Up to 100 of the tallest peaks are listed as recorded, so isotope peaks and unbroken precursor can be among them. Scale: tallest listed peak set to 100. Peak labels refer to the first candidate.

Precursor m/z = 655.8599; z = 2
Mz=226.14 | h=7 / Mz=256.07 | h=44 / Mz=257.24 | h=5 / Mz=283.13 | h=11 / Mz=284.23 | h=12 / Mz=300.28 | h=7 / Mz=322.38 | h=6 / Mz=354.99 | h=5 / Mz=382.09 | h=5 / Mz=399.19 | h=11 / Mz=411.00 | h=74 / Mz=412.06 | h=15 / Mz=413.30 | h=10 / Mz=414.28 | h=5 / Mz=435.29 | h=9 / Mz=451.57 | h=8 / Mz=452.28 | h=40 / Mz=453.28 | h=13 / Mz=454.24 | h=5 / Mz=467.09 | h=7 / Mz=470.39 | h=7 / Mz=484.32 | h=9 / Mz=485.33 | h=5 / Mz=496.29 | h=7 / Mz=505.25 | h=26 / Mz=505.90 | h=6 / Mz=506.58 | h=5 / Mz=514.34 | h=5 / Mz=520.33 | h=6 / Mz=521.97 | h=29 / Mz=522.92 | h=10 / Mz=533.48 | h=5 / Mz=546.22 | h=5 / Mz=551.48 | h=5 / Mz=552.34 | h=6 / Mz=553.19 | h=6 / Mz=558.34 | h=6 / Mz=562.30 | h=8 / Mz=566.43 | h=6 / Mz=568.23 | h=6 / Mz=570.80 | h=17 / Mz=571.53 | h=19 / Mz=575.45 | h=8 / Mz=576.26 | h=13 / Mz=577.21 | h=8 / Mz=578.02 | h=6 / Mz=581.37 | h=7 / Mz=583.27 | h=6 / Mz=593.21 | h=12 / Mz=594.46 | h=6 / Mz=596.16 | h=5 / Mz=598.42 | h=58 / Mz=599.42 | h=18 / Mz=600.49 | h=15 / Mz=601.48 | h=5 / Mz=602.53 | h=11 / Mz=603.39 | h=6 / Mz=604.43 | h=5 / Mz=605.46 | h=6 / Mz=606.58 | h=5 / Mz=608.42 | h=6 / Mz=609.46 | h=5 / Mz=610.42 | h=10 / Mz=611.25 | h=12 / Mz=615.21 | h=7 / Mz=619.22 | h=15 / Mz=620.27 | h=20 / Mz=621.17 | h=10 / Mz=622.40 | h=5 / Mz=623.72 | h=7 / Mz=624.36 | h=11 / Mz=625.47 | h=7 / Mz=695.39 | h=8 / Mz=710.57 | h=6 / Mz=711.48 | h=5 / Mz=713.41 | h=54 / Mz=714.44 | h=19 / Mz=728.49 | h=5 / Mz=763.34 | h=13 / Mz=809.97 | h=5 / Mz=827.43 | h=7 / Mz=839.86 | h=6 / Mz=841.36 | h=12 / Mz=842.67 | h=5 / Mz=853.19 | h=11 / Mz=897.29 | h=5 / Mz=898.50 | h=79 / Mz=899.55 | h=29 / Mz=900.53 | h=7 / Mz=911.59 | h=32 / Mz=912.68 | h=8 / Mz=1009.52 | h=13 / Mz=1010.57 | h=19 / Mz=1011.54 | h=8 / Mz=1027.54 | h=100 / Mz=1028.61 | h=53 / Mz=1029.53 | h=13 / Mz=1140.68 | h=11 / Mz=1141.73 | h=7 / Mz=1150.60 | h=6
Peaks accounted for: 284.23 -> b2; 413.30 -> b3; 435.29 -> y3; 452.28 -> b4-H2O; 453.28 -> b4-H2O M+1; 470.39 -> b4; 514.34 -> y8^2+; 570.80 -> y9^2+; 598.42 -> b5 or y4; 695.39 -> b6-H2O or y5-H2O; 713.41 -> y5; 714.44 -> y5 M+1; 841.36 -> y6; 898.50 -> y7; 899.55 -> y7 M+1; 1009.52 -> y8-H2O; 1010.57 -> y8-NH3; 1011.54 -> y8-NH3 M+1; 1027.54 -> y8; 1028.61 -> y8 M+1; 1140.68 -> y9; 1141.73 -> y9 M+1
Leading candidate: (cam)-LLEGKDYIFR
Confidence: 0.85
Modifications: carbamidomethylation on the N-terminus
Molecular formula: C61H95N15O17
Matched intensity: 43%
Bond coverage: 6 of 9
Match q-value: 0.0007

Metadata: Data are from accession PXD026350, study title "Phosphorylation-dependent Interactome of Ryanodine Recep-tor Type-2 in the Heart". Organism of origin: Mus musculus. The sample: material: heart ventricle lysate; treatment: anti-RyR2 antibody. Proteolysis was carried out with trypsin. These are CID spectra acquired on LTQ Orbitrap Discovery. Expect fragment mass errors of up to 0.5 m/z.